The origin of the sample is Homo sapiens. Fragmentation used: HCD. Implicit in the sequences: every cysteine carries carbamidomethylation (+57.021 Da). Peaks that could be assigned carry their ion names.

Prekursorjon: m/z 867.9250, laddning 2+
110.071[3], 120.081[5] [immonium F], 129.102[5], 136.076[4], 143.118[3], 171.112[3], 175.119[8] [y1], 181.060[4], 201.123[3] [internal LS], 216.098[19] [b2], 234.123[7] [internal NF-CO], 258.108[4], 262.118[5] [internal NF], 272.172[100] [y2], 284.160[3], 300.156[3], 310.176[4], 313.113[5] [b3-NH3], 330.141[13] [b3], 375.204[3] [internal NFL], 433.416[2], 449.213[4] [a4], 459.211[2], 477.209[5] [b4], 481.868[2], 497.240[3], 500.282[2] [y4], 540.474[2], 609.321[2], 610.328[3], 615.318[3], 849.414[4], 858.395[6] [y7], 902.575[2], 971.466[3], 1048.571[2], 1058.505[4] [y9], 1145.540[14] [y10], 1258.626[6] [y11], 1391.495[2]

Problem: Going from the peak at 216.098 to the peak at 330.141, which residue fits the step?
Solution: The residue mass of asparagine (N) is 114.043, which matches the gap of 114.043.

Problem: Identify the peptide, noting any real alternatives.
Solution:
- SQNFLSSINEDIDPR - 99%

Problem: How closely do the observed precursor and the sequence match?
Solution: m/z (calc) = 867.9183; error = +7.7 ppm.

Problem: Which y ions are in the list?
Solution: y1, y2, y4, y7, y9, y10 and y11.

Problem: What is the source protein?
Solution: Active breakpoint cluster region-related protein (ABR, Q12979), residues 274 to 288.